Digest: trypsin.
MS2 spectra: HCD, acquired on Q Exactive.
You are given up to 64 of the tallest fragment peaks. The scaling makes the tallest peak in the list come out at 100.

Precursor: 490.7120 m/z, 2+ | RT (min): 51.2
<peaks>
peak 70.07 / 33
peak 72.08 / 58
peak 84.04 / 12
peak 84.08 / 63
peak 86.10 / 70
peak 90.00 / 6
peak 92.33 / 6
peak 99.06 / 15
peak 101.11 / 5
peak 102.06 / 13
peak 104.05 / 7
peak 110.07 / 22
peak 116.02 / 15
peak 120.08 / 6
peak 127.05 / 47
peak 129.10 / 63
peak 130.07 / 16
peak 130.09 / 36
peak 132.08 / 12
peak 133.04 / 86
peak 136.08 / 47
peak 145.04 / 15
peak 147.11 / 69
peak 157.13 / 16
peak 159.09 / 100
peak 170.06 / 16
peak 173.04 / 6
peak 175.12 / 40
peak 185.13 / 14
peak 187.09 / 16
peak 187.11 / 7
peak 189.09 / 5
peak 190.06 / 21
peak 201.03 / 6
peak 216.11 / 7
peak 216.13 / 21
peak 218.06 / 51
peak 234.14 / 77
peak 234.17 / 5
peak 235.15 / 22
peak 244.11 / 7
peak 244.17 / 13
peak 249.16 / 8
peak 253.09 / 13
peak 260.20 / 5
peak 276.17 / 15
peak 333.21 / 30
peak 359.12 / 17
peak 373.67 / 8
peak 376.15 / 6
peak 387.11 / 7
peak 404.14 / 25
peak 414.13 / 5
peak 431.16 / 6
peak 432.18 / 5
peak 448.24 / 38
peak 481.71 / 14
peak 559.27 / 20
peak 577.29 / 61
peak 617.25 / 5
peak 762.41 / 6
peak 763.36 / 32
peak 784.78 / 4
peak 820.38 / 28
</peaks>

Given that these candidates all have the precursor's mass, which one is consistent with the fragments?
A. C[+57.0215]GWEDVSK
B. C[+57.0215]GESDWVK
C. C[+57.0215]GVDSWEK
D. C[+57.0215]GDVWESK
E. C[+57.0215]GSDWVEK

A, that is, C[+57.0215]GWEDVSK. Match counts for b and y ions: 9 for A, 4 for B, 4 for C, 5 for D and 4 for E.

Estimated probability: 99%
Interpreted peaks: 147.11 [y1 +K], 234.14 [y2 +S], 333.21 [y3 +V], 448.24 [y4 +D], 577.29 [y5 +E], 763.36 [y6 +W], 820.38 [y7 +G], 218.06 [b2 +C[+57.0215]G], 404.14 [b3 +W], 129.10 [y1-H2O], 130.09 [y1-NH3], 216.13 [y2-H2O], 559.27 [y5-H2O], 373.67 [y6-NH3(2+)], 133.04 [a1], 190.06 [a2], 376.15 [a3], 481.71 [precursor-H2O(2+)], 187.11 [internal-VS], 216.11 [internal-GW-CO], 244.11 [internal-GW], 72.08 [imm V], 84.04 [imm E-H2O], 84.08 [imm K-NH3], 101.11 [imm K], 102.06 [imm E], 159.09 [imm W]